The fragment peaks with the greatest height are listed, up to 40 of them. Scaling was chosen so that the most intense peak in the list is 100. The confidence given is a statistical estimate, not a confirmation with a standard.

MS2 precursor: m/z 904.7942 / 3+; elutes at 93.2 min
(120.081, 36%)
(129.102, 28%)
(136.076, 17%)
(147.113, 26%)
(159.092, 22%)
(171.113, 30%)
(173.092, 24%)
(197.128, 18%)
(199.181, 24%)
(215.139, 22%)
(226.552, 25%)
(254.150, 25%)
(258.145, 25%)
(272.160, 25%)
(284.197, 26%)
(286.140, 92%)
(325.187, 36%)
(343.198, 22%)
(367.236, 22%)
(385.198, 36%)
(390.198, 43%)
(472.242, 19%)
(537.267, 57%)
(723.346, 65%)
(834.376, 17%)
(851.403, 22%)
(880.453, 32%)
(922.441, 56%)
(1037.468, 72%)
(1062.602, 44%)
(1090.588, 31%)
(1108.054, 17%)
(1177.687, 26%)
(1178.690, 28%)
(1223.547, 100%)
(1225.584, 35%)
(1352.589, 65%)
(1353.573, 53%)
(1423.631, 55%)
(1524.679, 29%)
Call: DGLVIIEVEGMHSGANPISGNFSLGAK [tentative, 60%]
Peak annotations:
ion	m/z
b3	286.140
F immonium	120.081
y9	880.453
y11	1090.588
y1-H2O	129.102
y1	147.113
a3	258.145
y22++	1108.054

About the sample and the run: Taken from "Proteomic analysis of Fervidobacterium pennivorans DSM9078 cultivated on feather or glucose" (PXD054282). The sample analysed here came from Fervidobacterium pennivorans DSM 9078. The digest was prepared with trypsin. The instrument was Orbitrap Exploris 480.